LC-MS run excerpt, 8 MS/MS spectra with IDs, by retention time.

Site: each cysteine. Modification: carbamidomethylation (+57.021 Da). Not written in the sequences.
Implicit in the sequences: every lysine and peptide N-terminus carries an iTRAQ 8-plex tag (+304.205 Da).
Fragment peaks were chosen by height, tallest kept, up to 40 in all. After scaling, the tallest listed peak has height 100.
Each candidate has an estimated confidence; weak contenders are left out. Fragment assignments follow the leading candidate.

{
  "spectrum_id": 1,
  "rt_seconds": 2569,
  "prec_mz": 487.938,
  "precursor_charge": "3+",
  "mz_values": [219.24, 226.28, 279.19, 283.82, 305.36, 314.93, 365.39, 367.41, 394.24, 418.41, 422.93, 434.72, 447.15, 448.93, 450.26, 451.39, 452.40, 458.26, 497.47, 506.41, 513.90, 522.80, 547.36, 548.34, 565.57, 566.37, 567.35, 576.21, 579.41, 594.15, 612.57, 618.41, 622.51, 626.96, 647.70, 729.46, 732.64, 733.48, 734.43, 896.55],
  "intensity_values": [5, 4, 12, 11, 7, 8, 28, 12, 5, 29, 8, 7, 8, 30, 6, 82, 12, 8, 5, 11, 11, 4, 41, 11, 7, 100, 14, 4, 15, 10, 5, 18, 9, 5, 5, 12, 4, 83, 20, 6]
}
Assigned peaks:
- y1++, 226.28
- y2++, 283.82
- y3++, 365.39
- b4++, 367.41
- b1, 418.41
- y4++, 422.93
- b5++, 448.93
- y1, 451.39
- y1 iso1, 452.40
- y5++, 458.26
- b6-H2O++, 497.47
- b6++, 506.41
- y6-H2O++, 513.90
- y6++, 522.80
- b2, 547.36
- y2, 566.37
- y2 iso1, 567.35
- b3, 618.41
- y3, 729.46
- b4, 733.48
- b4 iso1, 734.43
- b5, 896.55
Possible peptides: {"LEADYDK": 0.99}
Mods: only the fixed ones; Calculated monoisotopic mass: 1460.7972 Da; Explained intensity: 80%; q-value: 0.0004; Protein match: Regulator of nonsense transcripts 1 (Upf1, A0A0U1RS25)

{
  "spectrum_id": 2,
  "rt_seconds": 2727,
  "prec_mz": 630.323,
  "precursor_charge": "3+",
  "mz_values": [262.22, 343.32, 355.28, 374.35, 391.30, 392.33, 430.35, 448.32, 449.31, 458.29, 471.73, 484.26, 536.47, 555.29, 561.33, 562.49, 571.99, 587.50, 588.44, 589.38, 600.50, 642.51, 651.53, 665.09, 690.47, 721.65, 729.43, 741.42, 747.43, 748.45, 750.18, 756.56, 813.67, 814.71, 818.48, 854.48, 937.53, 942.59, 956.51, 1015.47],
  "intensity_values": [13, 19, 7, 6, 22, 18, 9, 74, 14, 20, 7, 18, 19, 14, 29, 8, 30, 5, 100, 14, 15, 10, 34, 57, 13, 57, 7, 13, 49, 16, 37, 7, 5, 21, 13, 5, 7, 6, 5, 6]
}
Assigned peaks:
- y2, 262.22
- b4++, 343.32
- y3, 391.30
- y4-H2O, 430.35
- y4, 448.32
- y4 iso1, 449.31
- b8++, 536.47
- y5, 561.33
- y5 iso1, 562.49
- b9++, 571.99
- b3, 588.44
- b3 iso1, 589.38
- b10++, 600.50
- y13-H2O++, 642.51
- y13++, 651.53
- b11++, 665.09
- y6, 690.47
- b12++, 721.65
- y7-H2O, 729.43
- y7, 747.43
- y7 iso1, 748.45
- b13++, 750.18
- b5, 756.56
- b6, 813.67
- b14++, 814.71
- y8, 818.48
- b7, 942.59
Possible peptides: {"SPVPAGEEAGELGESR": 0.99}
Mods: only the fixed ones; Calculated monoisotopic mass: 1887.9481 Da; Explained intensity: 84%; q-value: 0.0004; Protein match: VPS39 subunit of HOPS complex (Vps39, A0A0G2KA50)

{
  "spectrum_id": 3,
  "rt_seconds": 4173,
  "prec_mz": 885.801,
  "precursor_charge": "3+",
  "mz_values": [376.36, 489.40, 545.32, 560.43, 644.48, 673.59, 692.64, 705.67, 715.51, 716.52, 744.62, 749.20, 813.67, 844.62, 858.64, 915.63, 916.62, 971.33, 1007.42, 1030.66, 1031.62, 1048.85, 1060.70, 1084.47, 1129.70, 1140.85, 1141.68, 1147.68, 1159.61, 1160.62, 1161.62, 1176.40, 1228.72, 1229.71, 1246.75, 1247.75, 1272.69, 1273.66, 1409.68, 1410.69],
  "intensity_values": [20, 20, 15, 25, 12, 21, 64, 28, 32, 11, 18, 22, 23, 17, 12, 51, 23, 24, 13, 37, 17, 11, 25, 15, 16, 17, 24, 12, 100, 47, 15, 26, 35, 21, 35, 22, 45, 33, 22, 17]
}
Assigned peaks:
- b1, 376.36
- b2, 489.40
- y4, 545.32
- b3, 560.43
- y5, 644.48
- b4, 673.59
- b11++, 692.64
- y12++, 705.67
- y6, 715.51
- y6 iso1, 716.52
- b5, 744.62
- b12++, 749.20
- b13++, 813.67
- y7, 844.62
- b6, 858.64
- y8, 915.63
- y8 iso1, 916.62
- b16++, 971.33
- y9, 1030.66
- y9 iso1, 1031.62
- y19++, 1048.85
- b8, 1060.70
- y20++, 1084.47
- b9-H2O, 1129.70
- y21++, 1140.85
- y10-H2O, 1141.68
- b9, 1147.68
- y10, 1159.61
- y10 iso1, 1160.62
- b10-H2O, 1228.72
- b10, 1246.75
- b10 iso1, 1247.75
- y11, 1272.69
- y11 iso1, 1273.66
- y12, 1409.68
- y12 iso1, 1410.69
Possible peptides: {"ALALANSDSVHIEDAEAVEQLR": 0.99}
Mods: only the fixed ones; Calculated monoisotopic mass: 2654.3818 Da; Explained intensity: 93%; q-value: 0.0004; Protein match: Steroid hormone receptor ERR1 (Esrra, Q5QJV7)

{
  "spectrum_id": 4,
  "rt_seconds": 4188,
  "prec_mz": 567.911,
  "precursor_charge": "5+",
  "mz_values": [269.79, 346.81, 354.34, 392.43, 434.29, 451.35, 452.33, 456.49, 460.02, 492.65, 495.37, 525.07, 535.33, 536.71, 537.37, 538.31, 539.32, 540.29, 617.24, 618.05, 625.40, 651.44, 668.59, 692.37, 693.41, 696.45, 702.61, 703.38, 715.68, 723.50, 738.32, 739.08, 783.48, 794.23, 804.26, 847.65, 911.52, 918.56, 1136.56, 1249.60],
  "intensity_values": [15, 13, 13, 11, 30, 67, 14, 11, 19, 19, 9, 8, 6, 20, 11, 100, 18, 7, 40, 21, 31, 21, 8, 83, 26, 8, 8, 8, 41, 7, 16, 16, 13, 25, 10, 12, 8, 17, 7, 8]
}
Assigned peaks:
- y2++, 269.79
- b3++, 346.81
- b1, 434.29
- y1, 451.35
- y1 iso1, 452.33
- b6++, 495.37
- a2, 535.33
- y2, 538.31
- y2 iso1, 539.32
- y9++, 617.24
- b8++, 625.40
- y3, 651.44
- b3, 692.37
- b3 iso1, 693.41
- b10++, 702.61
- b11++, 738.32
- y13++, 794.23
- b5, 918.56
- b7, 1136.56
- b8, 1249.60
Possible peptides: {"EEEPEAM[+15.9949]LPGAQPTLISAISK": 0.90}
Mods: oxidation on M7; Calculated monoisotopic mass: 2834.5197 Da; Explained intensity: 67%; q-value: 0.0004; Protein match: Fatty acid synthase (Fasn, P12785)

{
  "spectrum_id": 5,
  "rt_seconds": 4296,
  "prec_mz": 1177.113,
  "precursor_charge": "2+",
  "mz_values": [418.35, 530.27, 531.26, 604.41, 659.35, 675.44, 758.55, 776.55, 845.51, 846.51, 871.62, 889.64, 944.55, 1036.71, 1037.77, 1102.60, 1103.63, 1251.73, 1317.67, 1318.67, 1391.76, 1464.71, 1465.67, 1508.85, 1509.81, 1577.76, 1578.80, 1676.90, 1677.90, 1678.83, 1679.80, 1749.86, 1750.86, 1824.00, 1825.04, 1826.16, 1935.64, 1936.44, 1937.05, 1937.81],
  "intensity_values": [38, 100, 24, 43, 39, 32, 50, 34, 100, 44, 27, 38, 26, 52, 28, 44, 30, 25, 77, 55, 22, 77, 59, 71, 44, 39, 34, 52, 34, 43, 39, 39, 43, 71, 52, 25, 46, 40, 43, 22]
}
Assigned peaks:
- b1, 418.35
- y4, 530.27
- y4 iso1, 531.26
- b3, 604.41
- y5, 659.35
- b4, 675.44
- y6 or b5-H2O, 758.55
- b5, 776.55
- y7, 845.51
- y7 iso1, 846.51
- b6-H2O, 871.62
- b6, 889.64
- y8, 944.55
- b7, 1036.71
- b7 iso1, 1037.77
- y10, 1102.60
- y10 iso1, 1103.63
- b9, 1251.73
- y12, 1317.67
- y12 iso1, 1318.67
- b11-H2O, 1391.76
- y13, 1464.71
- y13 iso1, 1465.67
- b12, 1508.85
- b12 iso1, 1509.81
- y14, 1577.76
- y14 iso1, 1578.80
- b14-H2O, 1676.90
- b14-H2O iso1, 1677.90
- y15, 1678.83
- y15 iso1, 1679.80
- y16, 1749.86
- y16 iso1, 1750.86
- b15, 1824.00
- b15 iso1, 1825.04
Possible peptides: {"LGEATLFSQSAVSVEPEER": 0.99}
Mods: only the fixed ones; Calculated monoisotopic mass: 2352.2116 Da; Explained intensity: 90%; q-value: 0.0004

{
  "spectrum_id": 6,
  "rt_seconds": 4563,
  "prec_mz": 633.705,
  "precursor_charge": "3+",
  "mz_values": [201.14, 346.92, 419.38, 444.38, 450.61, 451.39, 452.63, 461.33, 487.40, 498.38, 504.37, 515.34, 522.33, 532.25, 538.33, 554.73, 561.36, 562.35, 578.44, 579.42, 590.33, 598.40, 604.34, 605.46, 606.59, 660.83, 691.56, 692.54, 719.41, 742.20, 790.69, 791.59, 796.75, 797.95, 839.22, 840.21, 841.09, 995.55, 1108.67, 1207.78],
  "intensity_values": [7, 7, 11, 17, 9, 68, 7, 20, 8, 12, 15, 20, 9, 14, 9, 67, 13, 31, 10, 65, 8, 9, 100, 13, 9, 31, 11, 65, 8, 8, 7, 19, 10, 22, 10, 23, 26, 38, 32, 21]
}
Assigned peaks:
- y3++, 346.92
- y1, 451.39
- b6++, 498.38
- b7++, 554.73
- y2-H2O, 561.36
- a3, 578.44
- y2, 579.42
- b8++, 604.34
- b9++, 660.83
- y3, 692.54
- b4, 719.41
- y4, 791.59
- b6, 995.55
- b7, 1108.67
- b8, 1207.78
Possible peptides: {"DGELFEIVIQK": 0.99}
Mods: only the fixed ones; Calculated monoisotopic mass: 1898.0974 Da; Explained intensity: 63%; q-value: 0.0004; Protein match: Neuralized-like protein 4 (Neurl4, D4A198)

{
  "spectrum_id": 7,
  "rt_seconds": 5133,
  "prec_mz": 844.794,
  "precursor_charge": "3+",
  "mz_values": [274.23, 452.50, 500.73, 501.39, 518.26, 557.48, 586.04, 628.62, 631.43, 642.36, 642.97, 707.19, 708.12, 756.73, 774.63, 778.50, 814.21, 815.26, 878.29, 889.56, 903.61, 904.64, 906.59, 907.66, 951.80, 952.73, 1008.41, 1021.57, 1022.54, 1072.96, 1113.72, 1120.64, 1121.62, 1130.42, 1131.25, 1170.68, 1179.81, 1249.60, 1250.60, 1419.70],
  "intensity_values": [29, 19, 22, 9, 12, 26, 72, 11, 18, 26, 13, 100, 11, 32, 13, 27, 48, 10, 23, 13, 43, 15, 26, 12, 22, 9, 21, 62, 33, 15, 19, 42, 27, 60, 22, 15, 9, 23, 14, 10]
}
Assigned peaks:
- y2, 274.23
- b5++, 452.50
- b6++, 500.73
- y4, 518.26
- b2-NH3 or b7++, 557.48
- b8++, 586.04
- y5, 631.43
- b9++, 642.36
- b10++, 707.19
- b11++, 756.73
- b4, 774.63
- y6, 778.50
- b12++, 814.21
- b13++, 878.29
- y7-NH3, 889.56
- b5, 903.61
- b5 iso1, 904.64
- y7, 906.59
- y7 iso1, 907.66
- b14++, 951.80
- b15++, 1008.41
- y8, 1021.57
- y8 iso1, 1022.54
- b16++, 1072.96
- b7, 1113.72
- y9, 1120.64
- y9 iso1, 1121.62
- b17++, 1130.42
- b8 or b18-H2O++, 1170.68
- b18++, 1179.81
- y10, 1249.60
- y10 iso1, 1250.60
- y12, 1419.70
Possible peptides: {"RLAEEPLGLEVDQFLEDVR": 0.99}
Mods: only the fixed ones; Calculated monoisotopic mass: 2531.3538 Da; Explained intensity: 92%; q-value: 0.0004

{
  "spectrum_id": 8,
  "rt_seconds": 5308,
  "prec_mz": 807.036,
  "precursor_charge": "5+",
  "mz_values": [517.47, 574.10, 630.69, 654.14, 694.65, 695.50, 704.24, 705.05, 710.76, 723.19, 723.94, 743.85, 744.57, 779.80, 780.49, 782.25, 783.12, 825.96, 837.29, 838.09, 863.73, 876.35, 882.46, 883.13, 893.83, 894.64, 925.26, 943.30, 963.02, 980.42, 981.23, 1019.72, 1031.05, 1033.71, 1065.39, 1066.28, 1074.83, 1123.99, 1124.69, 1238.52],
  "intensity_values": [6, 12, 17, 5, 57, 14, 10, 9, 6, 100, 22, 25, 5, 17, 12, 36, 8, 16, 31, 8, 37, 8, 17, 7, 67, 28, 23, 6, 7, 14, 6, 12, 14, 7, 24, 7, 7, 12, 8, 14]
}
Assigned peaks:
- b8++, 517.47
- y12++, 694.65
- y6-H2O or b11++, 704.24
- y13++, 723.19
- b5-H2O, 744.57
- b12++, 782.25
- y15++, 837.29
- b6, 863.73
- y16++, 893.83
- y17++, 943.30
- b16++, 980.42
- b17++, 1031.05
- b8, 1033.71
- b19++, 1123.99
Possible peptides: {"DAGTLTLGLLFRPEGLTSVIDLGPEADRPEAAEFR": 0.90}
Mods: only the fixed ones; Calculated monoisotopic mass: 4030.1318 Da; Explained intensity: 54%; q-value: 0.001

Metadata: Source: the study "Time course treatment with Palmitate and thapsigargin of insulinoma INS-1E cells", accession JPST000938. The sample is from Rattus rattus. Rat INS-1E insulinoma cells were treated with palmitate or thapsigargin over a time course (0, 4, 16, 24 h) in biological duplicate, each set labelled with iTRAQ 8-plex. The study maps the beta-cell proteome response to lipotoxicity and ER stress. Sample conditions: material: INS-1E insulinoma cells; strain: INS-1E. The peptides result from digestion with trypsin. Which instrument and fragmentation? LTQ Orbitrap Velos and CID. The fragment scans are low resolution (about ±0.5 m/z).